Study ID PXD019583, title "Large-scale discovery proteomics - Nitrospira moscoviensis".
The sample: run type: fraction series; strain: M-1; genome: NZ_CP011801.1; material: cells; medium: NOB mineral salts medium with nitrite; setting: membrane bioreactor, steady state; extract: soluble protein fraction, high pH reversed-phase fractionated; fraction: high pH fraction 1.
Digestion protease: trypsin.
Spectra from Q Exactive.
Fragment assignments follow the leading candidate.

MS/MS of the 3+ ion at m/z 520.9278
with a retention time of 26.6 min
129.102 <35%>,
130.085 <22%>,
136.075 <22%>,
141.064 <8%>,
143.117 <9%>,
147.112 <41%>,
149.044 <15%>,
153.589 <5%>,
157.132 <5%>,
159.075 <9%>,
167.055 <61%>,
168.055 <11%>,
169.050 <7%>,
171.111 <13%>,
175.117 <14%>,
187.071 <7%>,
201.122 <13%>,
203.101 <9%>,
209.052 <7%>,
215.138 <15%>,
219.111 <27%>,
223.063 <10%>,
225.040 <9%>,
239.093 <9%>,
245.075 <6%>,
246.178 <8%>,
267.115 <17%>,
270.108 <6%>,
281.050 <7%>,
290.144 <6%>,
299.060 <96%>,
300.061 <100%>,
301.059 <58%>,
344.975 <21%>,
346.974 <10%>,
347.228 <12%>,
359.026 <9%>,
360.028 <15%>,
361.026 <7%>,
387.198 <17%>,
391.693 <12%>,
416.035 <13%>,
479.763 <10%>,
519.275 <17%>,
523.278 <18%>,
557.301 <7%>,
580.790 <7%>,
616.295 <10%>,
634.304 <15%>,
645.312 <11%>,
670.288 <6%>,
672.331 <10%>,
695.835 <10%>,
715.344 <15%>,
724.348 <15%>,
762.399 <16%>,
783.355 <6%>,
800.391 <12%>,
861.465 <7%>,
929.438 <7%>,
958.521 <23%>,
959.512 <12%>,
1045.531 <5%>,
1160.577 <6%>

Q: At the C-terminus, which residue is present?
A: K, lysine.

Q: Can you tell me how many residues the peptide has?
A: 15 amino acid residues.

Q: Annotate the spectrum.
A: y1 +K 147.112; y2 +V 246.178; y3 +T 347.228; y5 +GD 519.275; y6 +D 634.304; y7 +K 762.399; y8 +V 861.465; y9 +P 958.521; y9^2+ 479.763; y10^2+ +S 523.278; y11 +D 1160.577; y11^2+ 580.790; y12^2+ +E 645.312; y13^2+ +T 695.835; y14^2+ +G 724.348; b2 +IG 171.111; y1-18 129.102; y1-17 130.085; y6-18 616.295; y14-18^2+ 715.344; a2 143.117

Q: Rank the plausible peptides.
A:
1) IGTEDSPVKDGDTVK | 99%

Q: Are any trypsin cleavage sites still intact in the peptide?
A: Yes, 1; the enzyme did not cut after K9.

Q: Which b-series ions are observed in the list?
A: b2.